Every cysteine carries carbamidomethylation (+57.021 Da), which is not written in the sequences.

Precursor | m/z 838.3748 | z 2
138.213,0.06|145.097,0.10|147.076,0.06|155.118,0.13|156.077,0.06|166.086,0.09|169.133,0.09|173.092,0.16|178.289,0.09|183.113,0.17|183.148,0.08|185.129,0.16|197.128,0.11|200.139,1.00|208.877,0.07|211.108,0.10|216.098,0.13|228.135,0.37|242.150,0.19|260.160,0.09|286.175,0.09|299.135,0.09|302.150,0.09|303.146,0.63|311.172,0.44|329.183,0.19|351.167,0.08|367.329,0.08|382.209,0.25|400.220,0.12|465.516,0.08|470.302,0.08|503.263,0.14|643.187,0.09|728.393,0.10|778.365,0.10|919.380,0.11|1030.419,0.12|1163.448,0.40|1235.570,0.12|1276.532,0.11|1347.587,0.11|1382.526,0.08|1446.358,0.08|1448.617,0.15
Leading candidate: NITAIDEDADDSLHF - 99%
Elemental formula: C71H106N18O29
Calculated monoisotopic mass: 1674.7373 Da
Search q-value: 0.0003
Assigned peaks:
166.09: y_1 +F
303.15: y_2 +H
503.26: y_4 +SL
919.38: y_8
1163.45: y_10 +DE
1276.53: y_11 +I
1448.62: y_13 +TA
228.14: b_2 +NI
329.18: b_3 +T
400.22: b_4 +A
1030.42: y_9-H2O
211.11: b_2-NH3
311.17: b_3-H2O
382.21: b_4-H2O
200.14: a_2
145.10: int(TA-CO)
173.09: int(TA)
185.13: int(AI)
286.18: int(ITA)

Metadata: The sample originates from Caenorhabditis elegans. Experimental condition: strain: syp-4::ha(ie29); gfp::cosa-1(meIs8); genotype: HA-tagged SYP-4, GFP-tagged COSA-1; material: meiotic nuclei from germline; time: young adult (48 hours after L1); medium: peptone-enriched nematode growth medium with E. coli OP50; treatment: bait: anti-HA antibody (SYP-4::HA); extract: anti-HA immunoprecipitation, in-gel digestion. The protein sample was treated with chymotrypsin for digestion.